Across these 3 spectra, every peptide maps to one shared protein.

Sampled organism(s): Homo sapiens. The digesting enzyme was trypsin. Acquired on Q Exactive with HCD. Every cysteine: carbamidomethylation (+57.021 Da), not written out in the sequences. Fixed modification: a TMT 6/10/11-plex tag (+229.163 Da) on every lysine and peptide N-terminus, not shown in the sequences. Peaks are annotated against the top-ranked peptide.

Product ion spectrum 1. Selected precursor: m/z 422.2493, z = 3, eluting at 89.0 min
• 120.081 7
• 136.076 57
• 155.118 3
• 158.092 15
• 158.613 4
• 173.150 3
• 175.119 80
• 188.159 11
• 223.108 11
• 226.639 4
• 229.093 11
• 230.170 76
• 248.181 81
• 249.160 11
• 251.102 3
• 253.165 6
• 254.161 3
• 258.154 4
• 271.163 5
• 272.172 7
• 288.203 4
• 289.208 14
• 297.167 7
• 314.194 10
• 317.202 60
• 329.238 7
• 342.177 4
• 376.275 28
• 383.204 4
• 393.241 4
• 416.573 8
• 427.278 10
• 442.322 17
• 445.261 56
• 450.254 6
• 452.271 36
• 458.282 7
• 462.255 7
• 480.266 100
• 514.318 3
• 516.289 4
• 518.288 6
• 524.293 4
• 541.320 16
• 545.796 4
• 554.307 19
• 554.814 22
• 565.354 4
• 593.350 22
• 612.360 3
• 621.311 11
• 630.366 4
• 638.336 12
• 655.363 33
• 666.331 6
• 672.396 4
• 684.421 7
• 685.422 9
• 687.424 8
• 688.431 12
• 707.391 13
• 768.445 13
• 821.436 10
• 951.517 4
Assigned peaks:
175.12 → y1+
672.40 → y5+
393.24 → y6++
317.20 → b1+
480.27 → b2+
593.35 → b3+
707.39 → b4+
821.44 → b5+
158.09 → y1-NH3+
314.19 → y2-NH3+
427.28 → y3-NH3+
541.32 → y4-NH3+
271.16 → y4-NH3++
655.36 → y5-NH3+
768.45 → y6-NH3+
462.26 → b2-H2O+
289.21 → a1+
452.27 → a2+
565.35 → a3+
416.57 → prec-NH3+++
229.09 → NN internal
342.18 → INN internal
136.08 → Y immonium
230.17 → cleaved tag
Match: SYINNLRR
Assignment confidence: 0.99

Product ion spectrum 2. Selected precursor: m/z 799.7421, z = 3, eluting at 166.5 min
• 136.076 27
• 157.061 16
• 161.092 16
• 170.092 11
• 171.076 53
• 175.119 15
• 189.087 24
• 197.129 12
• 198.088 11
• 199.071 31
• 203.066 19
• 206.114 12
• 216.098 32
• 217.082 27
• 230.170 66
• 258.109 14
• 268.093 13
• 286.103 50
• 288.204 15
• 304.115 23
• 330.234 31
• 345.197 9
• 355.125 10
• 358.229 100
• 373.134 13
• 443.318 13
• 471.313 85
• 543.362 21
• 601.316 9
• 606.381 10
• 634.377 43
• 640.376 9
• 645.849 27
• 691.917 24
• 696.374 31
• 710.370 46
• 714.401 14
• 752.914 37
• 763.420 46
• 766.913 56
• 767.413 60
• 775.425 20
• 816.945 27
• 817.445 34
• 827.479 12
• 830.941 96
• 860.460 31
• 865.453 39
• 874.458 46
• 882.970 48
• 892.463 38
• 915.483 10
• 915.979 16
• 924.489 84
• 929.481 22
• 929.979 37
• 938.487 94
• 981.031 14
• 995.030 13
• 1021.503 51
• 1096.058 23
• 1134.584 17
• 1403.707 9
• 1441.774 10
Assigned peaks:
358.23 → b1+
471.31 → b2+
634.38 → b3+
763.42 → b4+
892.46 → b5+
1021.50 → b6+
1134.58 → b7+
645.85 → b8++
710.37 → b9++
766.91 → b10++
830.94 → b11++
874.46 → b12++
938.49 → b13++
995.03 → b14++
1096.06 → b16++
189.09 → y2-H2O+
304.12 → y3-H2O+
865.45 → b12-H2O++
929.48 → b13-H2O++
929.98 → b13-NH3++
330.23 → a1+
443.32 → a2+
606.38 → a3+
198.09 → QS-H2O internal
199.07 → DT-H2O internal
203.07 → SD internal
216.10 → QS internal
217.08 → DT internal
136.08 → Y immonium
230.17 → cleaved tag
767.41 → b10++ isotope
Match: QLYEEEIRELQSQISDTS
Assignment confidence: 0.90

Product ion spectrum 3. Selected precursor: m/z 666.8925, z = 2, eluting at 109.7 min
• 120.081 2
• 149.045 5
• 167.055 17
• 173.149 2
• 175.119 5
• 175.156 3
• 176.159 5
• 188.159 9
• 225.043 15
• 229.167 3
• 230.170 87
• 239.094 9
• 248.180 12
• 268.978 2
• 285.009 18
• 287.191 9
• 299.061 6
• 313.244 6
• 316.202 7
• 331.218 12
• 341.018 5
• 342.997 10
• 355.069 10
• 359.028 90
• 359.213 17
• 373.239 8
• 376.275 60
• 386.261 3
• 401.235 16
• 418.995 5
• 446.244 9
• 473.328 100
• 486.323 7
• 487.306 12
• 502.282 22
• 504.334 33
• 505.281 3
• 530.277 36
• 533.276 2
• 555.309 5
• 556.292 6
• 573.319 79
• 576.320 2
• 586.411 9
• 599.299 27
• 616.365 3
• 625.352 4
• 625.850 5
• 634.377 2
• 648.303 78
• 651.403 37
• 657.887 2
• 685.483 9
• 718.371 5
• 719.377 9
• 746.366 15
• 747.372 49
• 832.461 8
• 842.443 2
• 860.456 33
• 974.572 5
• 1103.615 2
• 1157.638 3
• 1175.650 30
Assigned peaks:
376.28 → y1+
473.33 → y2+
586.41 → y3+
685.48 → y4+
974.57 → y7+
359.21 → b1+
446.24 → b2+
533.28 → b3+
648.30 → b4+
747.37 → b5+
860.46 → b6+
842.44 → b6-H2O+
331.22 → a1+
505.28 → a3+
719.38 → a5+
832.46 → a6+
657.89 → prec-H2O++
230.17 → cleaved tag
Match: ESSDVLPK
Assignment confidence: 0.99

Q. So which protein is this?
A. Keratin, type II cytoskeletal 8 (KRT8, P05787).

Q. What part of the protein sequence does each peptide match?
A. SYINNLRR (142-149), QLYEEEIRELQSQISDTS (226-243), ESSDVLPK (476-483).

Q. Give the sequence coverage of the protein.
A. 34/483 residues (7%).